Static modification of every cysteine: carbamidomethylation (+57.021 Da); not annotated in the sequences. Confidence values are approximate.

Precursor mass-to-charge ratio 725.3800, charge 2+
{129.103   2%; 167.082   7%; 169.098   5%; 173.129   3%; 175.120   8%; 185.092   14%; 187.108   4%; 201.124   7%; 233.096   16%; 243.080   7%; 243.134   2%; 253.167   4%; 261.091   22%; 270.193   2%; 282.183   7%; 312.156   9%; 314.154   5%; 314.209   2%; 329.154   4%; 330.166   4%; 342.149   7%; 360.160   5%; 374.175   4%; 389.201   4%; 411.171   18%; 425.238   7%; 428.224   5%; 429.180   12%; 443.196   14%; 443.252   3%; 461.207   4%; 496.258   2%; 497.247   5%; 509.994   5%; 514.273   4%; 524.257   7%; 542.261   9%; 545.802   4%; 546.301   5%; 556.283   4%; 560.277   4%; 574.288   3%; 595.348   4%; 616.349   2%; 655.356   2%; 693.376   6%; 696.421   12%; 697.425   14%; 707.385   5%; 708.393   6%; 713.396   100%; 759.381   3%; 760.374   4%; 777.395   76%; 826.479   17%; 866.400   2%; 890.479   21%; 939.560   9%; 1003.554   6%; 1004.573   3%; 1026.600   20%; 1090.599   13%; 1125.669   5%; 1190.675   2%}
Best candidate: EMVSLLPTKM[Oxidation]ER
Conf.: high, 99%
PTMs: oxidation on M10
Molecular formula: C61H108N16O20S2
Precursor mass error: +6.0 ppm
Cleavages seen: 5 of 11
Organism: Homo sapiens
Precursor neutral mass: 1448.745 Da
Fragment matches: y1 = 175.120; a2 = 233.096; b2-18 = 243.080; b2 = 261.091; internal SLL = 314.209; b3-18 = 342.149; b3 = 360.160; y6^2 = 389.201; b4-18 = 429.180; b5-18 = 542.261; y9^2 = 545.802; y9^2+i = 546.301; b5 = 560.277; b6-18 = 655.356; precursor-64^2 = 693.376; y6-64 = 713.396; y6-18 = 759.381; y6-17 = 760.374; y6 = 777.395; y7-64 = 826.479; y7 = 890.479; y8-64 = 939.560; y9-64 = 1026.600; y9 = 1090.599; y10-64 = 1125.669

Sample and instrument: The sample comes from Homo sapiens. Peptides were produced with trypsin as the protease. Frag. method: HCD.